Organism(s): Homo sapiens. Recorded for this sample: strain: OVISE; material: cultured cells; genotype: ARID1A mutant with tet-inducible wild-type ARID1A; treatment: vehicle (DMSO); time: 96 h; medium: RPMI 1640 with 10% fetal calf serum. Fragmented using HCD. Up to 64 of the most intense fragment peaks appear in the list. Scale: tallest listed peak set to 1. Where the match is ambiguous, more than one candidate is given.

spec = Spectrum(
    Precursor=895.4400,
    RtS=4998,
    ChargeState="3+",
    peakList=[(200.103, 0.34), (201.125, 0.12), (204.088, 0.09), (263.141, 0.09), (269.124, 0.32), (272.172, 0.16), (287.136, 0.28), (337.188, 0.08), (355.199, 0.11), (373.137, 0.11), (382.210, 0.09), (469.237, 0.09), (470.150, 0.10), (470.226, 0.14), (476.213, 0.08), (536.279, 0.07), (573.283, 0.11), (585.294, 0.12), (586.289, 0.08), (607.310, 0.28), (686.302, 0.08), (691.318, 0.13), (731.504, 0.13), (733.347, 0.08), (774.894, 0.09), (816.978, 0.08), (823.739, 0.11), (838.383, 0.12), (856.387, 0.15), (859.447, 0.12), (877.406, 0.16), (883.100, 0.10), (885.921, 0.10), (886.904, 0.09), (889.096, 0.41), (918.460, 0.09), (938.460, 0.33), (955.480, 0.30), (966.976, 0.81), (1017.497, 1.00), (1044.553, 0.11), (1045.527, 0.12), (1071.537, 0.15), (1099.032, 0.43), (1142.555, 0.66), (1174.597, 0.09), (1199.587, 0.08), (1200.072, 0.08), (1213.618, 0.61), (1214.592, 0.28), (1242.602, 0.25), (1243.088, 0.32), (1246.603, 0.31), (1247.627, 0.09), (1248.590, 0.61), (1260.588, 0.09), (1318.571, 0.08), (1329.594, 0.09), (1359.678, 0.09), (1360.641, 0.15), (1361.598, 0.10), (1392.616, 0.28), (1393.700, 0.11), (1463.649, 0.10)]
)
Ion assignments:
* 955.480 = y8
* 774.894 = y13++
* 938.460 = y16++
* 966.976 = y17++
* 1017.497 = y18++
* 1099.032 = y19++
* 1142.555 = y20++
* 1242.602 = y22++
* 200.103 = b2
* 287.136 = b3
* 269.124 = b3-H2O
* 382.210 = b4-H2O
* 469.237 = b5-H2O
* 470.226 = b5-NH3
* 733.347 = b7-H2O
* 889.096 = parent-H2O+++
* 201.125 = internal SI
Best hit: QASISYTGPTERPPNEPEETPVQR selected as M+1
How sure: good
Modified residues: none
Theoretical neutral mass: 2682.2885 Da
Source protein: Acylglycerol kinase, mitochondrial (AGK, Q53H12)
Residues: 249-272
Neutral mass: 2683.298 Da (M+1 peak)
Order not fixed by the main ion series: Q1-A2, P9-E11, R12-E16, P17-R24